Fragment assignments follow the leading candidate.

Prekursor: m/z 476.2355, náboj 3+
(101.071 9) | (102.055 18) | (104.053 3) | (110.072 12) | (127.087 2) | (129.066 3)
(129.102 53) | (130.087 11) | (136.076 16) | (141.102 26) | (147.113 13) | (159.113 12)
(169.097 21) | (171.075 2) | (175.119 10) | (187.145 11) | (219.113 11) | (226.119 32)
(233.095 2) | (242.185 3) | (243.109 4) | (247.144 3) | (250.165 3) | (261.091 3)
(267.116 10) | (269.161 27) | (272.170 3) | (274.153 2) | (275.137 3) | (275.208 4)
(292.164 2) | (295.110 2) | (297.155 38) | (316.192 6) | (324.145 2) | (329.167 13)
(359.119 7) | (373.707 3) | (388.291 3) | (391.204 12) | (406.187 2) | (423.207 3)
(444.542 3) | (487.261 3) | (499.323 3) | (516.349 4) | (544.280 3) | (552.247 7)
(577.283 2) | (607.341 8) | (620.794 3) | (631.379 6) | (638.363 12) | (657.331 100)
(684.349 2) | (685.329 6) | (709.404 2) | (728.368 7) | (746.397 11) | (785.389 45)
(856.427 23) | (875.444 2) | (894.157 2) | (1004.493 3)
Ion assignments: y1 +K 147.113, y2 +K 275.208, y3 +L 388.291, y4 +Q 516.349, y5 +D 631.379, y5++ 316.192, y6 +N[+0.9840] 746.397, y6++ 373.707, y7 +E 875.444, y8 +E 1004.493, b2 +KY 292.164, b3 +M 423.207, b4 +E 552.247, y1-H2O 129.102, y1-NH3 130.087, y4-NH3 499.323, y4-NH3++ 250.165, b2-H2O 274.153, b2-NH3 275.137, imm(Q) 101.071, imm(E) 102.055, imm(M) 104.053, imm(Y) 136.076
Top hit: KYMEEN[+0.9840]DQLKK [firm, 99%]
Mods: deamidation on N6 | Formula: C61H99N15O22S | Theoretical neutral mass: 1425.6810 Da | Precursor mass error: +2.6 ppm | Intensity explained: 28% | Bonds covered: 9 of 10 | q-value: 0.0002 | Protein match: B-cell receptor-associated protein 31 (BCAP31, P51572) | Residues: 149-159 | Organism: Homo sapiens | Order taken from the database: K1-Y2

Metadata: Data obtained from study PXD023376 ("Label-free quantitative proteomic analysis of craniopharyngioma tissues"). Material from Homo sapiens was analysed. Conditions of this sample: material: tumor tissue; clinical group: papillary craniopharyngioma. Cleaved with trypsin. Mass spectrometer Q Exactive Plus, fragmentation HCD.